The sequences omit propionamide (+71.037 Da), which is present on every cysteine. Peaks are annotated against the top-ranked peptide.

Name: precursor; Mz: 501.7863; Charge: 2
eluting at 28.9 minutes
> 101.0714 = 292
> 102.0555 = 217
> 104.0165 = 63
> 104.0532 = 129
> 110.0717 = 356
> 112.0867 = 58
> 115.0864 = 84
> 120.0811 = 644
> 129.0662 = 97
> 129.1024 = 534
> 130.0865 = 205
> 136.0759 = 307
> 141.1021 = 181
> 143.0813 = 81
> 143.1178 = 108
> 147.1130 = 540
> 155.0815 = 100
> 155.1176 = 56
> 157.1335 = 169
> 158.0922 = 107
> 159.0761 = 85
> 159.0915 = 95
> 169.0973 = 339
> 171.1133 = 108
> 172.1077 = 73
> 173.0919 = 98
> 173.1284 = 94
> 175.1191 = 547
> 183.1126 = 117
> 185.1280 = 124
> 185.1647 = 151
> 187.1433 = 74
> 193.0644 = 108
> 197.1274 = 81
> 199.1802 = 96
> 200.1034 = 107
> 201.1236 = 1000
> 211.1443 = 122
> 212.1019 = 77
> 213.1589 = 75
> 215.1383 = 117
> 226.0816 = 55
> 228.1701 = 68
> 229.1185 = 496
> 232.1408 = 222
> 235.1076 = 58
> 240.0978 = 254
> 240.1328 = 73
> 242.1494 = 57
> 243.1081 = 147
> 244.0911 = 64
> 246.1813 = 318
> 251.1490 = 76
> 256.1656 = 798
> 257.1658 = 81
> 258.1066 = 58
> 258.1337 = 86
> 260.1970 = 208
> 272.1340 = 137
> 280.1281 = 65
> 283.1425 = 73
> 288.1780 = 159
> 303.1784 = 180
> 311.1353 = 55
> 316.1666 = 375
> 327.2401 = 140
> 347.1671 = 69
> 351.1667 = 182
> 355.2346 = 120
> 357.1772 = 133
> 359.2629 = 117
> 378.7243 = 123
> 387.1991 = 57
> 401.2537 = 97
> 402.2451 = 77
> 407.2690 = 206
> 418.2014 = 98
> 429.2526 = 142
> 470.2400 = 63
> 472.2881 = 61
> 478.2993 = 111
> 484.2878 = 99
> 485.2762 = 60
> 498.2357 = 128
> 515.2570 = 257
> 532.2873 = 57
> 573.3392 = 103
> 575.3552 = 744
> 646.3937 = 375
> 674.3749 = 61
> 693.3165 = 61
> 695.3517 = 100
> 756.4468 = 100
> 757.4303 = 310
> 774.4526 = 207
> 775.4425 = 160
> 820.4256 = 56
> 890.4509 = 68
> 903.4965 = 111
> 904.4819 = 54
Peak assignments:
201.1236 → a2
575.3552 → y5
120.0811 → imm. F
147.1130 → y1
129.1024 → y1-H2O
229.1185 → b2
646.3937 → y6
316.1666 → internal PAF
757.4303 → y7-NH3
101.0714 → imm. Q
102.0555 → imm. E
260.1970 → y2
774.4526 → y7
407.2690 → y3
130.0865 → y1-NH3
288.1780 → y5²⁺
429.2526 → internal PAFL
357.1772 → b3
478.2993 → y4
903.4965 → y8
240.1328 → internal APA
Candidate sequences:
1) VEQAPAFLK (firm)
Mods: none | Precursor error: +3.5 ppm | Measured neutral mass: 1001.558 Da

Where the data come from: Digestion: trypsin. Instrument: Q Exactive.